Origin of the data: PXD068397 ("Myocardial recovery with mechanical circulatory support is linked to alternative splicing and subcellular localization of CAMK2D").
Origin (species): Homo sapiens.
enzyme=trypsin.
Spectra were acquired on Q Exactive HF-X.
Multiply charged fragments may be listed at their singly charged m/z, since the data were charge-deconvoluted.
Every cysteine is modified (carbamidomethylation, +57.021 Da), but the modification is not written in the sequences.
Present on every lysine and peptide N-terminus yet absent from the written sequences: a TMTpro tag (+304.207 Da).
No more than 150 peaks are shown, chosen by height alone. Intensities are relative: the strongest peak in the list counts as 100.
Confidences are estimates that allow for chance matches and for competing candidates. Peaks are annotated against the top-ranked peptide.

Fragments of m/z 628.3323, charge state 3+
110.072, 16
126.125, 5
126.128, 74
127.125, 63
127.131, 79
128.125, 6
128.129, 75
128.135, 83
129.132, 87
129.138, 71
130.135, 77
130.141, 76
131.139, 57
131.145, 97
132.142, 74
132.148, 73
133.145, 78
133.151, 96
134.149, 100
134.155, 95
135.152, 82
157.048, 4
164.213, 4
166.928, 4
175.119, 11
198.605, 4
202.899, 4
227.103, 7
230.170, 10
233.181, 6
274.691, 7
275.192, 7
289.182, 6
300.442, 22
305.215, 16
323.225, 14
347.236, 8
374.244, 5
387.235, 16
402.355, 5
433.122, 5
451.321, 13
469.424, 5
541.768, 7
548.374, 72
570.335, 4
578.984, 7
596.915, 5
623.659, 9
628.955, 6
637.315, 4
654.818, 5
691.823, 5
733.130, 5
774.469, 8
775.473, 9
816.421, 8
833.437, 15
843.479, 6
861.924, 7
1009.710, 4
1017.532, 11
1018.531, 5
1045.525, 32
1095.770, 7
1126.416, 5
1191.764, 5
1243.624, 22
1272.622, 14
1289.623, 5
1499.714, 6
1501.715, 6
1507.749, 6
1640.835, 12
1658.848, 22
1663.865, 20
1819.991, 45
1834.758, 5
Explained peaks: 451.321 y1 +K; 548.374 y2 +P; 274.691 y2++; 774.469 y4 +PE; 833.437 b4; 816.421 b4-NH3; 1045.525 b6-CH4SO; 305.215 tag ion; 126.125 tag reporter; 126.128 tag reporter; 127.125 tag reporter; 127.131 tag reporter; 128.125 tag reporter; 128.129 tag reporter; 128.135 tag reporter; 129.132 tag reporter; 129.138 tag reporter; 130.135 tag reporter; 130.141 tag reporter; 131.139 tag reporter; 131.145 tag reporter; 132.142 tag reporter; 132.148 tag reporter; 133.145 tag reporter; 133.151 tag reporter; 134.149 tag reporter; 134.155 tag reporter; 135.152 tag reporter
Proposed peptide: RDEQM(+15.99)EPEPK (0.90)
Mods: oxidation on M5
Molecular formula: C67[13C]14H133N17[15N]4O27S
Theoretical neutral mass: 1881.9752 Da
Explained intensity: 79%
Cleavages seen: 4 of 9
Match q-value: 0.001
Protein: Pentatricopeptide repeat-containing protein 1, mitochondrial (PTCD1, O75127)
Location: 118-127
Precursor neutral mass: 1881.975 Da